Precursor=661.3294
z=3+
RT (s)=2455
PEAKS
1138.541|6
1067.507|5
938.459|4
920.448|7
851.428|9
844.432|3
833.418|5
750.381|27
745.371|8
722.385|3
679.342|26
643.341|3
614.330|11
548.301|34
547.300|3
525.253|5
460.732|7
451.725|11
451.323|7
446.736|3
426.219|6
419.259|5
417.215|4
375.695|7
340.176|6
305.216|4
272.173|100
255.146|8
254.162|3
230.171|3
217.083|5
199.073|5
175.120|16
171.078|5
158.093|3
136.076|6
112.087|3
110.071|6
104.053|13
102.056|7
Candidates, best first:
#1 [+304.2071]-NEMATSEAVMGLGDPR (prob. 99%)
Modified residues: a TMTpro tag on the N-terminus
Elemental formula: C75[13C]7H137N21[15N]2O29S2
Monoisotopic mass: 1980.9570 Da
Precursor error: +4.7 ppm
Share of listed intensity explained: 80%
Cleavages seen: 12 of 15
Source protein: Gamma-aminobutyric acid receptor subunit beta-2 (Gabrb2, P63137)
Precursor neutral mass: 1980.966 Da
Residues whose order the peaks leave open: G11-D14
Marked peaks: 272.173 y2 | 548.301 b2 | 750.381 b4 | 679.342 b3 | 175.120 y1 | 104.053 imm. M | 614.330 y6 | 851.428 b5 | 255.146 y2-NH3 | 745.371 y7 | 920.448 b6-H2O | 102.056 imm. E | 1138.541 b8 | 833.418 b5-H2O | 217.083 internal-SE | 419.259 b1 | 1067.507 b7 | 199.073 internal-SE-H2O | 938.459 b6 | 305.216 cleaved tag | 722.385 a4 | 254.162 y2-H2O | 844.432 y8 | 158.093 y1-NH3 | 112.087 imm. R-NH3

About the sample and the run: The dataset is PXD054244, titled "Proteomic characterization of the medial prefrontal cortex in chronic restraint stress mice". Biological source: Mus musculus. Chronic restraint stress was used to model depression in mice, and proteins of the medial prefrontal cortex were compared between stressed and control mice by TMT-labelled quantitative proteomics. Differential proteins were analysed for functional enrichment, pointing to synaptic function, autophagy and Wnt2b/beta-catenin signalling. The sample: material: medial prefrontal cortex. Peptides were generated by digestion with trypsin. Spectrometer: Orbitrap Fusion Lumos.